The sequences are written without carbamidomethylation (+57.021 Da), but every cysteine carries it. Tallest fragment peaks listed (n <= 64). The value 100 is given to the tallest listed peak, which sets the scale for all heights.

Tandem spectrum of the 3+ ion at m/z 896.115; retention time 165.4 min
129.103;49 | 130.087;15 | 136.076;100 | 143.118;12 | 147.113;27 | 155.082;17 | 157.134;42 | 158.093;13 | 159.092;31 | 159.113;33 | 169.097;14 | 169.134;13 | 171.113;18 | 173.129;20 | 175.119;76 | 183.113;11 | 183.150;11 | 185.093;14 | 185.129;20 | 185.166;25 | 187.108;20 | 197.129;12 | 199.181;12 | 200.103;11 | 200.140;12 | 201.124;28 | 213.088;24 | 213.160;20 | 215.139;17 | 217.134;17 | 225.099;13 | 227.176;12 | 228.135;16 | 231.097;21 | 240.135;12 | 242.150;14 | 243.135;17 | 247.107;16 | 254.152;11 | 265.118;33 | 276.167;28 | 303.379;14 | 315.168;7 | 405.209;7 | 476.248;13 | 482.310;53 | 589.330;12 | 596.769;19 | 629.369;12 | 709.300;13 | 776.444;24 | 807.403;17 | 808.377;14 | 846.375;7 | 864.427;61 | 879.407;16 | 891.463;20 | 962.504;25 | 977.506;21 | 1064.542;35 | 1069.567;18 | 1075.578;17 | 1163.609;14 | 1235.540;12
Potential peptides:
1) AIPDMLHDVATETEVSLGSMLAETR	90%
Modifications: none | Intensity explained: 27% | Protein: Tudor domain-containing protein (TDRKH, A0ABI7ZAM8) | Organism: Felis catus | Neutral mass: 2685.323 Da | Order not shown by the fragments: A1-I2, P3-E14, S19-M20
Annotation: y1 = 175.12, y2 = 276.17, y3 = 405.21, y4 = 476.25, y5 = 589.33, y7 = 807.40, y8 = 864.43, y9 = 977.51, y10 = 1064.54, y11 = 1163.61, b2 = 185.13, y1-NH3 = 158.09, a2 = 157.13, internal PDMLHD = 709.30
Another precursor seems to contribute: VLELAGLAPGPFCGMVLADFGAQVVR/3 at m/z 896.46, with b2 = 213.16, y6 = 629.37, y7 = 776.44, y8 = 891.46, y9 = 962.50

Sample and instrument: Sample: Felis catus. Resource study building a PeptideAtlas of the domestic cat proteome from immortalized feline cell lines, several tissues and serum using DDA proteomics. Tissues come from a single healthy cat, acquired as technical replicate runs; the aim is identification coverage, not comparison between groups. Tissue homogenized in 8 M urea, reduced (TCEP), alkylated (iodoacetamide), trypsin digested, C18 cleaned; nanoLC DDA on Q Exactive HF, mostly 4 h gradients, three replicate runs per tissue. Sample conditions: material: brain tissue; health: healthy. The protease used was trypsin. Run on Q Exactive HF, fragmented with HCD.